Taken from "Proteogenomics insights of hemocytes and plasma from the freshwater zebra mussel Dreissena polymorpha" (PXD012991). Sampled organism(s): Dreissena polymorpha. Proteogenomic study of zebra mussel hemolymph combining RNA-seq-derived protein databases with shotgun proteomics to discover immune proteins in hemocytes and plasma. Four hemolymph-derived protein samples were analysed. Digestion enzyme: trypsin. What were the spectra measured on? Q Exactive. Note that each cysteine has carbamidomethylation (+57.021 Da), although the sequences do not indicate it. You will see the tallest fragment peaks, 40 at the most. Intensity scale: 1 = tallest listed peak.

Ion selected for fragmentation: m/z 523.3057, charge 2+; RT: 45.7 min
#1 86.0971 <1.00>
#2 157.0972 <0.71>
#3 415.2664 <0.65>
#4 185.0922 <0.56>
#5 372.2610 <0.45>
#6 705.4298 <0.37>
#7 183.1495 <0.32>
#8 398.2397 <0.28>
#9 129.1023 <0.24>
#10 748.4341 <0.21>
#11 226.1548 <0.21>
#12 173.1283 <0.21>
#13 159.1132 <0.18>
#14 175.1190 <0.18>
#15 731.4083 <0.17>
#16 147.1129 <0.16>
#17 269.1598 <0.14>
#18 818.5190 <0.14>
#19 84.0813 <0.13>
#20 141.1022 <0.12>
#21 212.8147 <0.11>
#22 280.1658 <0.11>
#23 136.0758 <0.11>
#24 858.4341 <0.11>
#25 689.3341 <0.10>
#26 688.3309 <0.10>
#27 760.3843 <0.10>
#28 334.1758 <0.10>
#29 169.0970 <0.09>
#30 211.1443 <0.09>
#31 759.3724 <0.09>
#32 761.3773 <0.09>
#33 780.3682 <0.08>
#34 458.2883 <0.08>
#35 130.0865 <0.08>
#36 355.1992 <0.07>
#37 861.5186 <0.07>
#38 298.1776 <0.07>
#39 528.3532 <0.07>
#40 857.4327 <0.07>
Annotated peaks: y1 = 147.1129; y3 = 415.2664; y4 = 528.3532; y6 = 748.4341; y7 = 861.5186; b2 = 185.0922; b3 = 298.1776; b4 = 355.1992; y1-H2O = 129.1023; y1-NH3 = 130.0865; y3-NH3 = 398.2397; y6-NH3 = 731.4083; b3-H2O = 280.1658; a2 = 157.0972; int(PI-CO) = 183.1495; int(PI) = 211.1443; int(PK(carb)) = 269.1598; int(IGY) = 334.1758; immonium K-NH3 = 84.0813; immonium L/I = 86.0971; immonium Y = 136.0758
ID: SPIGYLPK(carb)K
Chance of being right: 0.90
Mods: carbamylation on K8; Chemical formula: C49H80N12O13; Neutral mass: 1044.597 Da; Stretches of unproven order: S1-P2, P7-K8